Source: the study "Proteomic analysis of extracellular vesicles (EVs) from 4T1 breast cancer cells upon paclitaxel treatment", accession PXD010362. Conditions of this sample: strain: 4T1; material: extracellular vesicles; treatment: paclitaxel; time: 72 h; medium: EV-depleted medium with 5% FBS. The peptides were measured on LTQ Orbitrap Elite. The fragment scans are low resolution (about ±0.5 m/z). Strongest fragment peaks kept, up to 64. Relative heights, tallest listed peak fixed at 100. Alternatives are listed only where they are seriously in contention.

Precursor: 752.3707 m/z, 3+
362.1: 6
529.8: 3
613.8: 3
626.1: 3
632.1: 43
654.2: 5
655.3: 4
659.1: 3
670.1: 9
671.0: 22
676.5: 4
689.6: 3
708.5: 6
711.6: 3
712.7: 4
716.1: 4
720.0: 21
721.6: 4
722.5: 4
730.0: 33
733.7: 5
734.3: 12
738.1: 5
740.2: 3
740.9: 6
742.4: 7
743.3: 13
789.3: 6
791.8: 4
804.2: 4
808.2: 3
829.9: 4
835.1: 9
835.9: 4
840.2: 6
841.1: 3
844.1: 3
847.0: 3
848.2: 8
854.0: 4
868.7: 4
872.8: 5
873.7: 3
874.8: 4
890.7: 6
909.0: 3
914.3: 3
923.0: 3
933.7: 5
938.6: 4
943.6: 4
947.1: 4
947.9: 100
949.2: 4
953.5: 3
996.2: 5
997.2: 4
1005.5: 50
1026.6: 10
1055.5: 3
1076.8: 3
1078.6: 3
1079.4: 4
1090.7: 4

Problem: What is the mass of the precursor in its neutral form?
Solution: 2254.090 Da. Working: subtract the proton mass 1.00728 from the m/z, then multiply by 3.

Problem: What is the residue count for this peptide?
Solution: 18 residues long.

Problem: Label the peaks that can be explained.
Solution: y15(2+) (947.9); y15(3+) (632.1); y11(2+) (734.3); y7 (1026.6); y10(2+) (670.1); y13(2+) (835.1); b7 (789.3); b3 (362.1); y5 (654.2); y17(2+) (1078.6)

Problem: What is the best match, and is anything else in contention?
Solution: VFDPQSDKPSKWWTC[Carbamidomethyl]FVK (very strong, 99%)

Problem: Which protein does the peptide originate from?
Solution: Actin-related protein 2/3 complex subunit 3 (Arpc3, Q9JM76), residues 148 to 165.

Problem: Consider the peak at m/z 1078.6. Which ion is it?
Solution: The m/z 1078.6 peak is y17(2+), meaning the last 17 residues (FDPQSDKPSKWWTCFVK), charge 2+.

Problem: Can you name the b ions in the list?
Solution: b3 and b7.

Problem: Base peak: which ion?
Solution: You are looking at y15(2+) at m/z 947.9, which corresponds to the last 15 residues (PQSDKPSKWWTCFVK), charge 2+.